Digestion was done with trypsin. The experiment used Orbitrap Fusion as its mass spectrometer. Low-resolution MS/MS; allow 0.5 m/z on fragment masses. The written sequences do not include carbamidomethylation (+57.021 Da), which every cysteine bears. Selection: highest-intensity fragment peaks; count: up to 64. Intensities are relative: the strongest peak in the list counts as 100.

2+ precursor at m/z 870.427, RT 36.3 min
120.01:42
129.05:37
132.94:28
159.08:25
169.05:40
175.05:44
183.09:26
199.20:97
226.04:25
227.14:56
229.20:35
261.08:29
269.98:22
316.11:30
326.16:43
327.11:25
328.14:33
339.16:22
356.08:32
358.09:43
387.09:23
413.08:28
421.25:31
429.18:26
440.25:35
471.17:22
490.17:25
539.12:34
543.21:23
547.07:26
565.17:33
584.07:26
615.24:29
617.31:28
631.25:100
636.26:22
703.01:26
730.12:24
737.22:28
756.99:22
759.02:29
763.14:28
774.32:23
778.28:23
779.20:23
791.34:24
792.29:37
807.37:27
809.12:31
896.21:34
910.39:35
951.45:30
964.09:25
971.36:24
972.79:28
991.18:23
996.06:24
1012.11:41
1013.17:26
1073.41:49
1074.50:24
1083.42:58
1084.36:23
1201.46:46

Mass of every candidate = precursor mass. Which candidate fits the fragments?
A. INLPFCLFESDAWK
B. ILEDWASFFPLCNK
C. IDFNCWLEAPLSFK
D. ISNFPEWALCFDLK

B

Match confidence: 99%
Fragment ions: 120.01 immonium F, 129.05 y_1-18, 159.08 immonium W, 199.20 a_2, 227.14 b_2, 261.08 y_2, 328.14 a_3, 356.08 b_3, 421.25 y_3, 471.17 b_4, 631.25 y_5, 778.28 y_6, 1083.42 y_9, 1084.36 y_9+i